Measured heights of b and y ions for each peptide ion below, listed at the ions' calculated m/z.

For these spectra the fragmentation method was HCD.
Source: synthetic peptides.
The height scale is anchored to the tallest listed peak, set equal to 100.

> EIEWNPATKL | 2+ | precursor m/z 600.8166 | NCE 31
132.102 8 y1
243.134 22 b2
260.197 31 y2
361.245 17 y3
372.177 12 b3
529.334 100 y5
643.377 42 y6
829.457 35 y7
958.499 56 y8

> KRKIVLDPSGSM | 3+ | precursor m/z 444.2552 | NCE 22
150.058 39 y1
237.090 9 y2
427.285 6 b7++
519.327 7 b9++
547.838 33 b10++
591.354 100 b11++
853.562 2 b7

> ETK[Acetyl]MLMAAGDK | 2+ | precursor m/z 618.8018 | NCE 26
147.113 6 y1
231.098 4 b2
262.140 4 y2
319.161 22 y3
390.198 27 y4
401.203 11 b3
461.235 49 y5
503.757 37 y9++
532.244 3 b4
554.280 11 y10++
592.276 82 y6
645.328 2 b5
705.360 100 y7
836.400 95 y8
1006.506 22 y9

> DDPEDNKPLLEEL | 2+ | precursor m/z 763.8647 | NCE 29
132.102 50 y1
231.061 19 b2
261.145 25 y2
328.114 8 b3
390.187 17 y3
457.157 6 b4
503.271 6 y4
512.733 3 b9++
572.183 6 b5
633.796 6 b11++
648.838 100 y11++
686.226 8 b6
713.408 25 y6
814.321 6 b7
841.503 8 y7
955.546 14 y8
1024.458 14 b9
1070.573 19 y9
1137.542 14 b10
1199.615 11 y10
1266.585 14 b11
1296.668 8 y11

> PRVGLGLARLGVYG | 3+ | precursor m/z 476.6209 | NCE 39
239.103 31 y2
254.161 17 b2
347.224 1 b7++
353.230 2 b3
410.251 8 b4
460.793 30 b9++
517.335 6 b10++
523.335 6 b5
545.846 100 b11++
580.357 20 b6
595.380 29 b12++
664.378 3 y6
676.912 2 b13++
693.441 7 b7
735.415 11 y7
764.478 6 b8
848.499 2 y8
905.520 4 y9
1090.684 6 b11

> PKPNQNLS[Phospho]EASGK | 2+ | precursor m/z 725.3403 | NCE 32
147.113 8 y1
204.134 18 y2
226.155 100 b2
291.166 19 y3
362.203 15 y4
437.251 2 b4
491.246 9 y5
565.309 3 b5
612.766 46 y11++
658.244 7 y6
792.436 6 b7
885.371 6 y8
1224.526 42 y11

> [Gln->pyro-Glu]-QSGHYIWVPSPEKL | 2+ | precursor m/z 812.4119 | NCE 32
260.197 39 y2
389.239 4 y3
393.152 69 b4
486.292 58 y4
556.215 82 b5
573.324 13 y5
669.299 100 b6
670.377 71 y6
769.445 20 y7
855.378 58 b7
954.447 77 b8
1051.500 3 b9
1068.609 12 y9
1138.532 6 b10
1231.672 10 y10
1364.627 3 b12